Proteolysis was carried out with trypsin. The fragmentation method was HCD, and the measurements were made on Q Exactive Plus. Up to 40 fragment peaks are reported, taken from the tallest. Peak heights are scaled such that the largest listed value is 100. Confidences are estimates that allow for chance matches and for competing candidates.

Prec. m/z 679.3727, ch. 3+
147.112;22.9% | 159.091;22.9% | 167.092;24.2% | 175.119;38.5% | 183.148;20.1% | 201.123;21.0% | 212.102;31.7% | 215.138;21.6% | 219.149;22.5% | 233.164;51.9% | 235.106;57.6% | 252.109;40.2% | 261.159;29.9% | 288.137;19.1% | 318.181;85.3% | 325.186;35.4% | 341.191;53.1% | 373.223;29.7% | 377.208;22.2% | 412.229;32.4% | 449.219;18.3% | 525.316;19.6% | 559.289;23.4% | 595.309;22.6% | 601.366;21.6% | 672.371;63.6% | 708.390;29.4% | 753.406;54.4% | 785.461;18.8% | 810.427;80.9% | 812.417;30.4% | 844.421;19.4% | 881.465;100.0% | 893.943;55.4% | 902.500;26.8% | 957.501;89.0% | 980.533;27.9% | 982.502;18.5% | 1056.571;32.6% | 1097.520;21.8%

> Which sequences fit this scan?
IPNIYAIGDVVAGPMLAH[Carbamidomethyl]K [fairly high, 90%]

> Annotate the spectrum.
147.112	y1
183.148	a2
212.102	int. PN
235.106	int. YA
325.186	b3
341.191	y2
377.208	y6(2+)
412.229	y3
525.316	y4
559.289	int. PNIYA
672.371	b6
753.406	y6
785.461	b7
810.427	y7
881.465	y8
957.501	b9
980.533	y9
1056.571	b10

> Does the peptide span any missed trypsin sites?
The peptide contains none.

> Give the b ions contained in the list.
b3, b6, b7, b9 and b10.

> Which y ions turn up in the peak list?
y1, y2, y3, y4, y6, y7, y8 and y9.